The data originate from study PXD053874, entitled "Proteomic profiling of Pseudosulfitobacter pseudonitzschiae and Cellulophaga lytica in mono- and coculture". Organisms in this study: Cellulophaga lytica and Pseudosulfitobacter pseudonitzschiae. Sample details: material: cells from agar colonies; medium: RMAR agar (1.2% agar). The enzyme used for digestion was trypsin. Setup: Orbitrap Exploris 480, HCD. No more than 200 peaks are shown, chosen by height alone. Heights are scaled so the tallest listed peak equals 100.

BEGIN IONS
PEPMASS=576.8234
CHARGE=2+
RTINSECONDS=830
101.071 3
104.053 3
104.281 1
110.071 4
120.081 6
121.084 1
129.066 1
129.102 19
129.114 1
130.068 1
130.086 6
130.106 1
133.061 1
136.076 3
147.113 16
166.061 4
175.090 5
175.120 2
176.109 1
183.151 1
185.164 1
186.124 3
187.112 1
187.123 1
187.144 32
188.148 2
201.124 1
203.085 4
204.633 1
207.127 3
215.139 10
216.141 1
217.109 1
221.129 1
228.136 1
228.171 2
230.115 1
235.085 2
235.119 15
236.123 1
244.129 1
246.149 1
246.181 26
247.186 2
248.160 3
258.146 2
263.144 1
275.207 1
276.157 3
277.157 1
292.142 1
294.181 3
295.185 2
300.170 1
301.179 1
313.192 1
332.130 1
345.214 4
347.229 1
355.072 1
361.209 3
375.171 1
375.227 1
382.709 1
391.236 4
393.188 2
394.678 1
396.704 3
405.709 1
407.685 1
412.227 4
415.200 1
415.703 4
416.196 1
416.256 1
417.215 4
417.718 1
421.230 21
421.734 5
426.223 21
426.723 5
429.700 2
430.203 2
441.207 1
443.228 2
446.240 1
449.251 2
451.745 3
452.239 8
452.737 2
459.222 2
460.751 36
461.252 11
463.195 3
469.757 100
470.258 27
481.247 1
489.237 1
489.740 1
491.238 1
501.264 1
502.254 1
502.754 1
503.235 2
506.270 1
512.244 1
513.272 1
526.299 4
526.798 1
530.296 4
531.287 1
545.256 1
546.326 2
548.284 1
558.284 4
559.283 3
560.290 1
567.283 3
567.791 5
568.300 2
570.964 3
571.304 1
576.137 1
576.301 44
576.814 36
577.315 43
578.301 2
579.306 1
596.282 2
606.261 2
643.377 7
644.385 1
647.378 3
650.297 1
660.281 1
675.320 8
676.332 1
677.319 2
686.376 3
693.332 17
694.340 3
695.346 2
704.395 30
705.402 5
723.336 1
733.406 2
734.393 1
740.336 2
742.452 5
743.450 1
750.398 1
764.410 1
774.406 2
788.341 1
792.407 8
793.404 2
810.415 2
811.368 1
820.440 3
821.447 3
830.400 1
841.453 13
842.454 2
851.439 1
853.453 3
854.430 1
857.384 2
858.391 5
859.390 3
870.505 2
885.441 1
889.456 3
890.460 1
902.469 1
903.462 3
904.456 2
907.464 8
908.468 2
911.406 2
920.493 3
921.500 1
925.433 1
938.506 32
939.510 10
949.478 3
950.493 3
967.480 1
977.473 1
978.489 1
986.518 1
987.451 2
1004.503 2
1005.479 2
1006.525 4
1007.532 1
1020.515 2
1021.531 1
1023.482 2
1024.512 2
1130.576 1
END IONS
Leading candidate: TLPHGTGKDVK (confidence 99%)
Modifications: none
Calculated monoisotopic mass: 1151.6299 Da
Precursor mass error: +2.1 ppm
Share of listed intensity explained: 51%
Bonds covered: 9 of 10
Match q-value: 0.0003
Observed mass: 1151.632 Da
Cleavage: one end was not made by the enzyme
Assignments: 147.113 y1 +K; 246.181 y2 +V; 361.209 y3 +D; 546.326 y5 +GK; 647.378 y6 +T; 704.395 y7 +G; 841.453 y8 +H; 421.230 y8(2+); 938.506 y9 +P; 469.757 y9(2+); 526.299 y10(2+) +L; 215.139 b2 +TL; 449.251 b4 +PH; 506.270 b5 +G; 907.464 b9; 1006.525 b10 +V; 129.102 y1-H2O; 130.086 y1-NH3; 228.171 y2-H2O; 412.227 y8-H2O(2+); 920.493 y9-H2O; 460.751 y9-H2O(2+); 294.181 b3-H2O; 889.456 b9-H2O; 187.144 a2; 186.124 internal-GK; 235.119 internal-PH; 244.129 internal-KD; 292.142 internal-PHG; 393.188 internal-PHGT; 110.071 immonium H; 188.148 a2 iso1; 216.141 b2 iso1; 236.123 internal-PH iso1; 247.186 y2 iso1; 295.185 b3-H2O iso1; 421.734 y8(2+) iso1; 461.252 y9-H2O(2+) iso1; 470.258 y9(2+) iso1; 526.798 y10(2+) iso1; 705.402 y7 iso1; 842.454 y8 iso1; 890.460 b9-H2O iso1; 908.468 b9 iso1; 921.500 y9-H2O iso1; 939.510 y9 iso1; 1007.532 b10 iso1